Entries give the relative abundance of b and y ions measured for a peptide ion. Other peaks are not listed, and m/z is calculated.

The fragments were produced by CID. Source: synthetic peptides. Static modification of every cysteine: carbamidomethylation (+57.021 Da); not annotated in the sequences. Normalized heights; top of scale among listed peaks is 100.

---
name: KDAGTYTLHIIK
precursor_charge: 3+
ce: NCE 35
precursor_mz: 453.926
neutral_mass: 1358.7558
peakList:
  130.602: 2  # y(2)(2+)
  147.113: 7  # y(1)
  187.144: 2  # y(3)(2+)
  237.121: 1  # b(5)(2+)
  244.129: 3  # b(2)
  255.674: 9  # y(4)(2+)
  260.197: 6  # y(2)
  312.216: 6  # y(5)(2+)
  362.739: 13  # y(6)(2+)
  369.177: 3  # b(7)(2+)
  373.281: 10  # y(3)
  444.271: 11  # y(7)(2+)
  473.235: 7  # b(5)
  494.248: 11  # b(9)(2+)
  494.795: 11  # y(8)(2+)
  510.340: 30  # y(4)
  523.306: 6  # y(9)(2+)
  550.790: 17  # b(10)(2+)
  558.824: 24  # y(10)(2+)
  607.332: 45  # b(11)(2+)
  616.338: 100  # y(11)(2+)
  623.424: 21  # y(5)
  636.299: 8  # b(6)
  724.472: 18  # y(6)
  737.346: 6  # b(7)
  850.430: 3  # b(8)
  887.535: 5  # y(7)
  988.583: 1  # y(8)
  1045.604: 1  # y(9)

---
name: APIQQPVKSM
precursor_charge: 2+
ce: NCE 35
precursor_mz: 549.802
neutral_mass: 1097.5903
peakList:
  169.097: 6  # b(2)
  237.090: 43  # y(2)
  282.181: 10  # b(3)
  345.186: 1  # y(6)(2+)
  365.185: 62  # y(3)
  409.215: 3  # y(7)(2+)
  410.240: 29  # b(4)
  431.761: 7  # b(8)(2+)
  464.254: 7  # y(4)
  465.758: 14  # y(8)(2+)
  475.277: 55  # b(9)(2+)
  514.284: 96  # y(9)(2+)
  538.298: 63  # b(5)
  561.307: 70  # y(5)
  635.351: 4  # b(6)
  689.365: 19  # y(6)
  734.420: 100  # b(7)
  817.424: 26  # y(7)
  862.515: 78  # b(8)
  930.508: 22  # y(8)
  949.547: 12  # b(9)

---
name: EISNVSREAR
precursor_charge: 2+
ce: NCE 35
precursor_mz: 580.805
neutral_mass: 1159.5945
peakList:
  175.119: 20  # y(1)
  243.134: 10  # b(2)
  246.156: 60  # y(2)
  359.204: 10  # y(6)(2+)
  375.199: 10  # y(3)
  416.225: 10  # y(7)(2+)
  459.741: 25  # y(8)(2+)
  516.283: 100  # y(9)(2+)
  531.300: 10  # y(4)
  543.277: 10  # b(5)
  618.332: 10  # y(5)
  717.400: 10  # y(6)
  786.410: 15  # b(7)
  915.453: 55  # b(8)
  918.475: 5  # y(8)
  986.490: 40  # b(9)
  1031.559: 5  # y(9)

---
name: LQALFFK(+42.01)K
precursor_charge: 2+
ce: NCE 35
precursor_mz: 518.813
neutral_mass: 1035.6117
peakList:
  242.150: 44  # b(2)
  313.187: 23  # b(3)
  317.218: 4  # y(2)
  362.723: 1  # y(5)(2+)
  398.242: 5  # y(6)(2+)
  426.271: 12  # b(4)
  445.760: 10  # b(7)(2+)
  462.271: 9  # y(7)(2+)
  464.287: 14  # y(3)
  573.340: 6  # b(5)
  611.355: 28  # y(4)
  720.408: 2  # b(6)
  724.439: 24  # y(5)
  795.476: 100  # y(6)
  890.513: 9  # b(7)
  923.535: 2  # y(7)

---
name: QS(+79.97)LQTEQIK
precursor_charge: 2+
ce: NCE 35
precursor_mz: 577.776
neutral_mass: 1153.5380
peakList:
  260.197: 16  # y(2)
  296.064: 3  # b(2)
  373.706: 8  # y(6)(2+)
  388.255: 27  # y(3)
  409.148: 4  # b(3)
  430.248: 4  # y(7)(2+)
  513.747: 3  # y(8)(2+)
  517.298: 37  # y(4)
  537.207: 7  # b(4)
  618.346: 100  # y(5)
  746.404: 23  # y(6)
  767.297: 2  # b(6)
  859.488: 8  # y(7)
  895.356: 3  # b(7)
  1008.440: 2  # b(8)

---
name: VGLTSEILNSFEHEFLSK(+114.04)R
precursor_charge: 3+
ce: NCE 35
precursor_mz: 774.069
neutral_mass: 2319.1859
peakList:
  270.181: 6  # b(3)
  371.229: 10  # b(4)
  417.257: 4  # y(2)
  458.261: 3  # b(5)
  504.289: 21  # y(3)
  515.775: 11  # y(7)(2+)
  580.296: 5  # y(8)(2+)
  587.304: 8  # b(6)
  617.373: 23  # y(4)
  653.831: 30  # y(9)(2+)
  697.347: 23  # y(10)(2+)
  700.388: 15  # b(7)
  714.362: 6  # b(13)(2+)
  754.368: 100  # y(11)(2+)
  764.441: 9  # y(5)
  778.883: 4  # b(14)(2+)
  813.472: 13  # b(8)
  852.417: 7  # b(15)(2+)
  867.452: 70  # y(13)(2+)
  893.484: 10  # y(6)
  908.959: 3  # b(16)(2+)
  927.515: 5  # b(9)
  931.973: 3  # y(14)(2+)
  952.475: 3  # b(17)(2+)
  1014.547: 4  # b(10)
  1030.543: 9  # y(7)
  1073.544: 4  # b(18)(2+)
  1082.555: 10  # y(17)(2+)
  1111.066: 1  # y(18)(2+)
  1159.585: 2  # y(8)
  1290.658: 2  # b(12)

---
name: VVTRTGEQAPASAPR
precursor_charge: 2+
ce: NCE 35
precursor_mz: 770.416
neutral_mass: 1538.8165
peakList:
  430.241: 9  # y(4)
  436.235: 5  # b(8)(2+)
  456.293: 9  # b(4)
  501.278: 5  # y(5)
  520.280: 9  # b(10)(2+)
  557.341: 9  # b(5)
  598.331: 45  # y(6)
  599.315: 23  # b(12)(2+)
  614.362: 18  # b(6)
  620.823: 36  # y(12)(2+)
  669.368: 45  # y(7)
  671.347: 18  # y(13)(2+)
  683.360: 50  # b(14)(2+)
  743.405: 100  # b(7)
  797.426: 50  # y(8)
  871.463: 18  # b(8)
  926.469: 14  # y(9)
  942.500: 41  # b(9)
  983.490: 45  # y(10)
  1084.538: 41  # y(11)
  1240.639: 18  # y(12)
  1268.659: 36  # b(13)
  1365.712: 32  # b(14)

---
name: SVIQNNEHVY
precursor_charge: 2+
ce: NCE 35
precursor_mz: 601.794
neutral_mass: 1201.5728
peakList:
  182.081: 1  # y(1)
  187.108: 5  # b(2)
  281.150: 2  # y(2)
  300.192: 7  # b(3)
  418.208: 10  # y(3)
  428.250: 3  # b(4)
  452.201: 6  # y(7)(2+)
  461.723: 3  # b(8)(2+)
  508.743: 100  # y(8)(2+)
  511.257: 18  # b(9)(2+)
  542.293: 3  # b(5)
  547.251: 4  # y(4)
  656.336: 2  # b(6)
  661.294: 7  # y(5)
  775.337: 21  # y(6)
  785.379: 3  # b(7)
  903.396: 25  # y(7)
  922.438: 3  # b(8)
  1016.480: 15  # y(8)
  1021.506: 3  # b(9)

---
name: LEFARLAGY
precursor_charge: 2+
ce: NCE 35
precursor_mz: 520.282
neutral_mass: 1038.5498
peakList:
  182.081: 8  # y(1)
  239.103: 20  # y(2)
  243.134: 32  # b(2)
  310.140: 4  # y(3)
  365.716: 2  # b(6)(2+)
  390.202: 5  # b(3)
  399.219: 13  # y(7)(2+)
  401.235: 4  # b(7)(2+)
  423.224: 4  # y(4)
  429.745: 6  # b(8)(2+)
  461.239: 3  # b(4)
  463.740: 4  # y(8)(2+)
  579.325: 10  # y(5)
  617.341: 7  # b(5)
  650.362: 15  # y(6)
  730.425: 11  # b(6)
  797.430: 100  # y(7)
  801.462: 48  # b(7)
  858.483: 12  # b(8)
  926.473: 5  # y(8)

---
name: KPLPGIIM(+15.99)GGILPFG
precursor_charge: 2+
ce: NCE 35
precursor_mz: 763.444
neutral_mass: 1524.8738
peakList:
  320.160: 39  # y(3)
  339.239: 3  # b(3)
  433.245: 8  # y(4)
  433.762: 1  # b(8)(2+)
  547.326: 2  # b(11)(2+)
  603.868: 10  # b(12)(2+)
  606.397: 3  # b(6)
  652.394: 5  # b(13)(2+)
  660.372: 1  # y(7)
  719.481: 3  # b(7)
  725.928: 16  # b(14)(2+)
  807.407: 2  # y(8)
  866.517: 2  # b(8)
  920.491: 2  # y(9)
  1093.644: 14  # b(11)
  1187.649: 7  # y(12)
  1206.728: 100  # b(12)
  1300.733: 3  # y(13)

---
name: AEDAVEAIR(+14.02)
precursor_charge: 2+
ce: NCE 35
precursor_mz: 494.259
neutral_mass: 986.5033
peakList:
  189.135: 14  # y(1)
  201.087: 27  # b(2)
  302.219: 18  # y(2)
  316.114: 20  # b(3)
  373.256: 31  # y(3)
  387.151: 30  # b(4)
  394.219: 4  # y(7)(2+)
  458.740: 4  # y(8)(2+)
  486.219: 55  # b(5)
  502.298: 100  # y(4)
  601.367: 55  # y(5)
  615.262: 16  # b(6)
  672.404: 20  # y(6)
  686.299: 13  # b(7)
  787.431: 80  # y(7)
  799.383: 17  # b(8)

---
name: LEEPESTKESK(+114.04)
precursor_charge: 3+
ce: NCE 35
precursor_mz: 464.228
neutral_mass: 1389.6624
peakList:
  243.134: 56  # b(2)
  261.156: 8  # y(1)
  348.188: 6  # y(2)
  353.690: 2  # y(5)(2+)
  372.177: 17  # b(3)
  397.206: 8  # y(6)(2+)
  477.230: 2  # y(3)
  510.254: 54  # y(8)(2+)
  522.248: 4  # b(9)(2+)
  565.764: 100  # b(10)(2+)
  574.775: 82  # y(9)(2+)
  598.272: 4  # b(5)
  605.325: 5  # y(4)
  639.296: 60  # y(10)(2+)
  706.373: 2  # y(5)
  793.405: 5  # y(6)